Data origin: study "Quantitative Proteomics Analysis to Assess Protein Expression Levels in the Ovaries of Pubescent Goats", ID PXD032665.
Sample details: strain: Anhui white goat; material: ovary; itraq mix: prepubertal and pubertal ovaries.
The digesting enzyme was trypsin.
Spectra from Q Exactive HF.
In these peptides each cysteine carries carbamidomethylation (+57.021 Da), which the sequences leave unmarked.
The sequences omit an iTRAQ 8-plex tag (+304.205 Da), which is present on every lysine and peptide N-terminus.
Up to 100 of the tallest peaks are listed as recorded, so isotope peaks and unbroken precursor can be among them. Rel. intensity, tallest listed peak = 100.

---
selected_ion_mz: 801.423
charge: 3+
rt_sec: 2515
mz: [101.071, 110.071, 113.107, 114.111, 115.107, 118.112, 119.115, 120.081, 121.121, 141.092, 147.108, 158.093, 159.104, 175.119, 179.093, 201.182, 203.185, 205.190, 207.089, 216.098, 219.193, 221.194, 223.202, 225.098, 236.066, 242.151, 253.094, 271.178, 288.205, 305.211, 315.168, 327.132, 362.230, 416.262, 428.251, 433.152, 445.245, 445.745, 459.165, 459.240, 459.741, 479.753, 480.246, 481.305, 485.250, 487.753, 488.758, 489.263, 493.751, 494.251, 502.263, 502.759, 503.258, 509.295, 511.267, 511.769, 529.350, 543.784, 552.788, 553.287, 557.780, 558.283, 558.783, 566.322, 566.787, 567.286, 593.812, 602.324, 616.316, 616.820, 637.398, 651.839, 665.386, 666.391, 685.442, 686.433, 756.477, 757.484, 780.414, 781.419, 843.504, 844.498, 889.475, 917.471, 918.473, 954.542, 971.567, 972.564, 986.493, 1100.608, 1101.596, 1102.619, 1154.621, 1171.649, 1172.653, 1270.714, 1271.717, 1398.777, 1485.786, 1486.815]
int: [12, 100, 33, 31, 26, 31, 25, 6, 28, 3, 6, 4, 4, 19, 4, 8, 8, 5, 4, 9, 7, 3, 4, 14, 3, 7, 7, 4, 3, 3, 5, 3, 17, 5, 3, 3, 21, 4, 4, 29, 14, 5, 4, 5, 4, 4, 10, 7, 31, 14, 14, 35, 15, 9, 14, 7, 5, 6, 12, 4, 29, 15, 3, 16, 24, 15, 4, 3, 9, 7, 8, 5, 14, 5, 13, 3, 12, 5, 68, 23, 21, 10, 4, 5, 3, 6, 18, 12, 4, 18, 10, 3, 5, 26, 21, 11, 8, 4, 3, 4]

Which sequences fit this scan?
GFGVDHSQVAEQSAGVLQLR
Posterior probability: 0.99

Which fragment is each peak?
110.071 (Imm-H) | 780.414 (b5) | 502.759 (b7++) | 113.107 (reporter) | 493.751 (b7-H2O++) | 114.111 (reporter) | 118.112 (reporter) | 459.240 (b6++) | 557.780 (b8-H2O++) | 121.121 (reporter) | 1171.649 (y11) | 115.107 (reporter) | 119.115 (reporter) | 566.787 (b8++) | 781.419 (b5 iso1) | 843.504 (y8) | 1172.653 (y11 iso1) | 175.119 (y1) | 971.567 (y9) | 1100.608 (y10) | 362.230 (b1) | 566.322 (b3) | 567.286 (b8++ iso1) | 558.283 (b8-H2O++ iso1) | 503.258 (b7++ iso1) | 494.251 (b7-H2O++ iso1) | 459.741 (b6++ iso1) | 225.098 (internal HS) | 665.386 (b4) | 685.442 (y6) | 972.564 (y9 iso1) | 101.071 (Imm-Q) | 756.477 (y7) | 1270.714 (y12) | 616.316 (b9++) | 216.098 (internal SQ) | 509.295 (b2) | 1271.717 (y12 iso1) | 637.398 (a4) | 242.151 (internal LQ) | 253.094 (internal DH) | 616.820 (b9++ iso1) | 954.542 (y9-NH3) | 651.839 (b10++) | 315.168 (internal SQV) | 481.305 (a2) | 416.262 (y3) | 666.391 (b4 iso1) | 529.350 (y4) | 917.471 (b6) | 1154.621 (y11-NH3) | 757.484 (y7 iso1) | 158.093 (y1-NH3) | 271.178 (y2-NH3) | 1398.777 (y13) | 207.089 (internal HS-H2O) | 986.493 (b7-H2O) | 288.205 (y2) | 918.473 (b6 iso1) | 305.211 (whole tag) | 1485.786 (y14) | 558.783 (b8-H2O++ iso2)